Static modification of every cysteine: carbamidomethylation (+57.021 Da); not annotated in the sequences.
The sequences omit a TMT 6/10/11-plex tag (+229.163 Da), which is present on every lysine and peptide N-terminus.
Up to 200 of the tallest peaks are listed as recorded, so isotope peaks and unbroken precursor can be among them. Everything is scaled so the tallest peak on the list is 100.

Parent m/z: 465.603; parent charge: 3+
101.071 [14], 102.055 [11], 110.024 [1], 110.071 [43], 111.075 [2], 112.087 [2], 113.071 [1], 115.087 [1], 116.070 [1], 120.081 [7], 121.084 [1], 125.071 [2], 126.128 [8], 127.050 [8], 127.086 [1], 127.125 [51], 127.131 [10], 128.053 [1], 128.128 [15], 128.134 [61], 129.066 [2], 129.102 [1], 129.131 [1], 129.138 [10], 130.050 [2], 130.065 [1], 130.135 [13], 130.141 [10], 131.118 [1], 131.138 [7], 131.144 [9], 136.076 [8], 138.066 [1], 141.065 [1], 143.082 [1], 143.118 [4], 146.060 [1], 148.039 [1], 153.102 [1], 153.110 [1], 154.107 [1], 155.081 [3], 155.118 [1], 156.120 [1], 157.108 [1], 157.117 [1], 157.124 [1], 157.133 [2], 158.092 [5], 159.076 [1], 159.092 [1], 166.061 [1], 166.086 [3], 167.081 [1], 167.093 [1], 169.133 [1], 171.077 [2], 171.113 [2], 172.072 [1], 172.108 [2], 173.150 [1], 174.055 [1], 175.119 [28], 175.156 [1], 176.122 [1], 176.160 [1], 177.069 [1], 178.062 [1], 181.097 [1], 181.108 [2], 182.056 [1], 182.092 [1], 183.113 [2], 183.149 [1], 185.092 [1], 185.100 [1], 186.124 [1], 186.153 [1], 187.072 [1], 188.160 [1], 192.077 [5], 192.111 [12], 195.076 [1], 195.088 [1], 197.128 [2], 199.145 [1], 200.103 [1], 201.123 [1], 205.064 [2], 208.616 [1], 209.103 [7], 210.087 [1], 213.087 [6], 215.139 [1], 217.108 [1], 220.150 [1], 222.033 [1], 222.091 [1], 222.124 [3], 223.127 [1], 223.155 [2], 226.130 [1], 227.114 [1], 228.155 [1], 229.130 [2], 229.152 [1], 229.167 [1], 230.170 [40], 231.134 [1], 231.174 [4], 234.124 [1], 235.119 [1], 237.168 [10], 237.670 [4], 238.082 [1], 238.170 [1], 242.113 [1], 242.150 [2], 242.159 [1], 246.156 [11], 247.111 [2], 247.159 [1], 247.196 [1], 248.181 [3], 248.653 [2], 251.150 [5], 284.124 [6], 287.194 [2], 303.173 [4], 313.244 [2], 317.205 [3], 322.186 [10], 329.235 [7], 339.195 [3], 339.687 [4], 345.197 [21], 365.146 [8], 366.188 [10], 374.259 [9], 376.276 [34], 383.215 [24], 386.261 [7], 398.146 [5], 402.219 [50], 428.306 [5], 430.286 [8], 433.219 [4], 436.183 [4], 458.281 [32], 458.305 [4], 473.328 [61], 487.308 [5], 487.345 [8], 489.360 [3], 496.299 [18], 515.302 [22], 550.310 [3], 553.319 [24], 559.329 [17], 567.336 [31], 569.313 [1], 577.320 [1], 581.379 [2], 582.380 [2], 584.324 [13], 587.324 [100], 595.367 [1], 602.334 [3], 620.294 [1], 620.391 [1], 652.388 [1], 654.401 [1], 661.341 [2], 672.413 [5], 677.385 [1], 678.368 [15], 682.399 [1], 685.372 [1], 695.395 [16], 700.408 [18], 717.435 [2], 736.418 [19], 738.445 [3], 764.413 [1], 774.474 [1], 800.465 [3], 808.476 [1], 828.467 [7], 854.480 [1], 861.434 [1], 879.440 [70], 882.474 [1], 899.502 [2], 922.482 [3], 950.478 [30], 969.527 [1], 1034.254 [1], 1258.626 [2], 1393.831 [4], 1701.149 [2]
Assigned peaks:
y1 +R 175.12
y2 +A 246.16
y3 +H 383.22
y3 2+ 192.11
y4 +L 496.30
y4 2+ 248.65
y5 +A 567.34
y6 +Q 695.40
y7 +I 808.48
b1 +D 345.20
b2 +L 458.28
b3 +E 587.32
b4 +I 700.41
b5 +Q 828.47
b6 +A 899.50
y1-H2O 157.11
y1-NH3 158.09
y2-NH3 229.13
y3-NH3 366.19
y5-NH3 550.31
y6-NH3 678.37
y6-NH3 2+ 339.69
b3-H2O 569.31
b4-H2O 682.40
b6-NH3 882.47
b9-NH3 2+ 602.33
a1 317.21
a2 430.29
a3 559.33
a4 672.41
int QA-CO 172.11
int HA-CO 181.11
int QA 200.10
int HA 209.10
int LH-CO 223.16
int IQ 242.15
int LH 251.15
int ALH 322.19
Q immonium 101.07
E immonium 102.06
H immonium 110.07
R-NH3 immonium 112.09
cleaved tag 230.17
reporter 126.13
reporter 127.13
reporter 127.13
reporter 128.13
reporter 128.13
reporter 129.13
reporter 129.14
reporter 130.14
reporter 130.14
reporter 131.14
reporter 131.14
H immonium M+1 111.08
y1 M+1 176.12
cleaved tag M+1 231.17
y2 M+1 247.16
Best hit: DLEIQALHAR
Match probability: 99%
PTMs: only the fixed ones
Monoisotopic mass: 1393.7881 Da
Bond coverage: 9 of 9
Protein match: Thyroid receptor-interacting protein 11 (TRIP11, Q15643)
Location: 1065-1074
Observed mass: 1393.787 Da

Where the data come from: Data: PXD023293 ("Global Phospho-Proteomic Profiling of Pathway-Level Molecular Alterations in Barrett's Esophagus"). Source species: Homo sapiens. Conditions of this sample: material: esophageal biopsy; multiplexed: Barrett's esophagus, paired adjacent normal and non-Barrett's control biopsies. Protease: trypsin. Note that the instrument was Q Exactive HF-X. Fragment m/z values are singly charged equivalents where a charge could be assigned, and as recorded otherwise.